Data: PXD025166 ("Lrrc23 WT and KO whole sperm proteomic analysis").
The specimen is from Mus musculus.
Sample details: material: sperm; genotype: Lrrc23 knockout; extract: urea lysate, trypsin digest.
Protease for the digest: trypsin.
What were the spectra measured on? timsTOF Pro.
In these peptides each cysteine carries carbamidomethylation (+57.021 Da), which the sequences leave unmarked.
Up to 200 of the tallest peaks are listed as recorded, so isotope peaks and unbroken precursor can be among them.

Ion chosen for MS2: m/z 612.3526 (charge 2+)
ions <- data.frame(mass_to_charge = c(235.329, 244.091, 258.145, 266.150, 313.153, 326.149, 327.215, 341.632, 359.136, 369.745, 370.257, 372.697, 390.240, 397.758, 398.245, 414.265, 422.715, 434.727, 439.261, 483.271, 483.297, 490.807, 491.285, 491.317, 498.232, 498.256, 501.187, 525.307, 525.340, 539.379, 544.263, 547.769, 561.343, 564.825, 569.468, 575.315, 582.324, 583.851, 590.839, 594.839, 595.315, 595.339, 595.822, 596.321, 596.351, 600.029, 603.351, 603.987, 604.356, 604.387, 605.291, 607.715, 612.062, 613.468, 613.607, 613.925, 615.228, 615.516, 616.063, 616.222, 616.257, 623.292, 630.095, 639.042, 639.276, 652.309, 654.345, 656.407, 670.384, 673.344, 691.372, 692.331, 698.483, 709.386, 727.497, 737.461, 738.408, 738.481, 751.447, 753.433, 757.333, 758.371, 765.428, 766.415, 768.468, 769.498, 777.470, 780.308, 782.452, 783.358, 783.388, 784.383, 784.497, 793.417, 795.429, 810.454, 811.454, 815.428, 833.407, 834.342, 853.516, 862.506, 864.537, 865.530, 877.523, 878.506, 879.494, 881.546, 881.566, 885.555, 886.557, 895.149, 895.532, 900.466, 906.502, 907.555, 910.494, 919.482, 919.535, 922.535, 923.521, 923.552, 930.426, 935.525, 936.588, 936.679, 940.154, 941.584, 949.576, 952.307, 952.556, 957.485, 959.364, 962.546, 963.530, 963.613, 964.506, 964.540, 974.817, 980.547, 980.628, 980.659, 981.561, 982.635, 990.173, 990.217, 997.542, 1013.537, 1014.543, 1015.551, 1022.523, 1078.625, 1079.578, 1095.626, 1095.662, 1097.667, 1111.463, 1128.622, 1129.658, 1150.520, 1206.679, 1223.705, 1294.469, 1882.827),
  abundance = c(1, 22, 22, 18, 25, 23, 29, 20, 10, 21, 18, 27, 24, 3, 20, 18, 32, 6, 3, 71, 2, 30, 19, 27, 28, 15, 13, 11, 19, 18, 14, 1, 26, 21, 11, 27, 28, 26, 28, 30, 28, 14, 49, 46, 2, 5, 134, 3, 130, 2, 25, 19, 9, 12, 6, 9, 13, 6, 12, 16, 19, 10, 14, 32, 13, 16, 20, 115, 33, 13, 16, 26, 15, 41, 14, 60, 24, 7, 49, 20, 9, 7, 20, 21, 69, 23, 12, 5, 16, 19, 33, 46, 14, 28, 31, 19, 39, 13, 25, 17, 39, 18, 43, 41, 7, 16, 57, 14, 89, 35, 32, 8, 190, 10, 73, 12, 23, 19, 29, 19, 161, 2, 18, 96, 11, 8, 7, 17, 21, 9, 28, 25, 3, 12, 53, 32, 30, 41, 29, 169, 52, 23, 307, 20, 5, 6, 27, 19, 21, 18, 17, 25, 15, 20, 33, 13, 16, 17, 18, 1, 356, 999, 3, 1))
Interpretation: QDVLRPTLGPK
Reliability: secure, 99%
Alternatives: none
Molecular formula: C54H94N16O16
Calculated monoisotopic mass: 1222.7034 Da
Mass error: -10.4 ppm
Taxon: Mus musculus
Observed mass: 1222.691 Da
Residues whose order the peaks leave open: R5-P6, P10-K11
Fragment matches: 414.265 y4, 768.468 y7 +RPT, 881.566 y8 +L, 980.628 y9 +V, 490.807 y9++, 1095.662 y10 +D, 244.091 b2 +QD, 709.386 b6, 810.454 b7 +T, 923.521 b8 +L, 980.547 b9 +G, 751.447 y7-NH3, 864.537 y8-NH3, 963.613 y9-NH3, 1078.625 y10-NH3, 595.315 b5-NH3, 691.372 b6-H2O, 793.417 b7-NH3, 906.502 b8-NH3, 962.546 b9-H2O, 963.530 b9-NH3, 782.452 a7, 895.532 a8, 952.556 a9, 603.351 precursor-H2O++, 1223.705 precursor, 964.540 b9-NH3 M+1